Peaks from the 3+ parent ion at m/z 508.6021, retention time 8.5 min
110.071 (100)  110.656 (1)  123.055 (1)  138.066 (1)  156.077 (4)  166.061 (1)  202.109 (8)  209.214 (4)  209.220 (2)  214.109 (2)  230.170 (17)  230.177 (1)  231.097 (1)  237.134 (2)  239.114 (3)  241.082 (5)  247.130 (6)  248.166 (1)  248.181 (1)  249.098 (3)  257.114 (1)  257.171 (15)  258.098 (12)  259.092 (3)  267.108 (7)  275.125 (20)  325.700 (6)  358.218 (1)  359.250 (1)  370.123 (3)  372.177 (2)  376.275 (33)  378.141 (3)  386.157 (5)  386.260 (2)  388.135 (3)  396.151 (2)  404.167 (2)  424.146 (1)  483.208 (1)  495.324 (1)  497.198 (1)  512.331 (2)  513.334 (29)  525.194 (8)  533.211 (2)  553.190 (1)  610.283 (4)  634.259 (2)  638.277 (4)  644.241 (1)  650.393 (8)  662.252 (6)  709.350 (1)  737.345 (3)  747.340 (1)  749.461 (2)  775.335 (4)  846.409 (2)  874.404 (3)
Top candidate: HHEEEIVHHK(+229.16) (near certain)
Formula: C64[13C]4H103N20[15N]O19
Calculated mass: 1522.7844 Da
Mass error: +0.1 ppm
Explained intensity: 82%
Backbone bonds with an ion: 8 of 9
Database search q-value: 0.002
From protein: ATPase inhibitor, mitochondrial (ATP5IF1, Q9UII2)
Neutral mass: 1522.784 Da
Order taken from the database: none
Ions assigned: Imm-H 110.07, y1 376.28, y2 513.33, b2 275.13, intact tag 230.17, y2++ 257.17, y3 650.39, HEEE internal 525.19, b4++ 267.11, b5 662.25, y3++ 325.70, a2 247.13, b3-H2O 386.16, EE-H2O internal 241.08, b6 775.34, HEE-H2O internal 378.14, EE internal 259.09, EEE-H2O internal 370.12, EEE internal 388.14, b7 874.40, b4 533.21, a5 634.26, y4 749.46, EEI internal 372.18, a7 846.41, VH internal 237.13, b3 404.17, HEE internal 396.15, b5-H2O 644.24, y2-H2O 495.32, a6 747.34, b2++ 138.07, y1-NH3 359.25, EE-CO internal 231.10, b2-H2O 257.11

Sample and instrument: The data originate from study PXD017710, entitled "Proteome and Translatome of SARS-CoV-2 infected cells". The specimen is from Homo sapiens. Recorded for this sample: run type: fraction series; material: cells; fraction: 1. Protease used: trypsin. MS/MS on Q Exactive HF, fragmentation by HCD.